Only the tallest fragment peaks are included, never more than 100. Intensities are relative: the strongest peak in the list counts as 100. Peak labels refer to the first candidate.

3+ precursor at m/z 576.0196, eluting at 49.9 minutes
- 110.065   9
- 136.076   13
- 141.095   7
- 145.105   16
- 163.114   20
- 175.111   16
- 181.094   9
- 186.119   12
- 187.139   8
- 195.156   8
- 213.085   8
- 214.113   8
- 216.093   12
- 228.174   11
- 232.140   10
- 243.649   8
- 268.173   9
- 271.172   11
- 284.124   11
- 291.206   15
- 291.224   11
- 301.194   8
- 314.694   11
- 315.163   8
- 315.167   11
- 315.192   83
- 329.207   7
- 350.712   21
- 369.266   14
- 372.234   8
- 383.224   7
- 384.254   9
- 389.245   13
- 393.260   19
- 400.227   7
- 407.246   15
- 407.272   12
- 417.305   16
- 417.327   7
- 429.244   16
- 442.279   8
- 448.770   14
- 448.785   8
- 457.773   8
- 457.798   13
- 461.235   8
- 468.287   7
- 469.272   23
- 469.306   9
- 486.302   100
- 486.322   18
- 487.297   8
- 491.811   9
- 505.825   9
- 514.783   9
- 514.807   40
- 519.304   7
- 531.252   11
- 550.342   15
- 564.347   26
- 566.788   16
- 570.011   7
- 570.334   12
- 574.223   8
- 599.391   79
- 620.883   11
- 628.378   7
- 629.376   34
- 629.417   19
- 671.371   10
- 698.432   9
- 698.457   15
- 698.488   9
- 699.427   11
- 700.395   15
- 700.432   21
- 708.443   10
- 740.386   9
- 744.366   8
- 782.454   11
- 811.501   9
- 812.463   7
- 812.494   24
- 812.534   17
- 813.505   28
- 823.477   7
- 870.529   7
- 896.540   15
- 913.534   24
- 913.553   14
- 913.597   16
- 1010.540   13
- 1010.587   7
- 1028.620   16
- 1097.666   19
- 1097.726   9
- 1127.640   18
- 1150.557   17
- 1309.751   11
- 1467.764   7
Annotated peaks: 389.245 (y3 +TLR), 486.302 (y4 +P), 599.391 (y5 +L), 698.457 (y6 +V), 812.494 (y7 +N), 913.553 (y8 +T), 1097.666 (y10 +AL), 1309.751 (y12 +PD), 417.305 (b1 +(+144.10)-K(+144.10)), 629.376 (b3 +PD), 315.192 (b3(2+)), 700.432 (b4 +A), 350.712 (b4(2+)), 813.505 (b5 +L), 457.773 (b6(2+) +T), 514.807 (b7(2+) +N), 564.347 (b8(2+) +V), 620.883 (b9(2+) +L), 271.172 (y2-NH3), 468.287 (y4-H2O), 469.272 (y4-NH3), 896.540 (b6-H2O), 448.770 (b6-H2O(2+)), 1010.587 (b7-H2O), 570.011 (precursor-H2O(3+)), 570.334 (precursor-NH3(3+)), 213.085 (int(PD)), 284.124 (int(PDA)), 315.167 (int(TNV))
ID: (+144.10)-K(+144.10)PDALTNVLPTLR - near certain
Formula: C72[13C]6H136N20[15N]2O21
Explained intensity: 46%
Bond coverage: 9 of 12
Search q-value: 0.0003
Observed mass: 1725.037 Da

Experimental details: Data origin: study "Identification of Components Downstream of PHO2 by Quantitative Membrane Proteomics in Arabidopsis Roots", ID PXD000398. The material is from Arabidopsis thaliana. Recorded for this sample: material: root; fraction: SCX fraction 48. Digestion was done with trypsin. What were the spectra measured on? TripleTOF 5600.